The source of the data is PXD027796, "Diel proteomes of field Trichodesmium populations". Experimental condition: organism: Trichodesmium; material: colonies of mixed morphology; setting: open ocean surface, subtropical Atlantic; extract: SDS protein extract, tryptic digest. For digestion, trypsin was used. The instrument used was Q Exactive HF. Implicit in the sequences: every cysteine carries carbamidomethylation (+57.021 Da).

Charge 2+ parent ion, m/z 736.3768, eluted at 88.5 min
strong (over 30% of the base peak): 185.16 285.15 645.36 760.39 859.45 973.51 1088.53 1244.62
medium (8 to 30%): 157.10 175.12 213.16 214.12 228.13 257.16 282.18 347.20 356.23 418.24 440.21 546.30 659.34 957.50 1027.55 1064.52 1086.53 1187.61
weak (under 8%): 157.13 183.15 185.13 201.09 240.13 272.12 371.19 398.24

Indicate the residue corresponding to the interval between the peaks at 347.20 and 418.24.
Gap 71.04: alanine (A), residue mass 71.04.

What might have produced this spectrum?
AGVGVDNVDVQAATR, probability 99%

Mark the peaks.
1088.53 = y10, 760.39 = y7, 973.51 = y9, 285.15 = b4, 1244.62 = y12, 645.36 = y6, 859.45 = y8, 546.30 = y5, 175.12 = y1, 418.24 = y4, 347.20 = y3, 157.10 = GV internal, 1187.61 = y11, 257.16 = a4, 228.13 = b3, 214.12 = NV internal, 272.12 = GVD internal, 371.19 = VGVD internal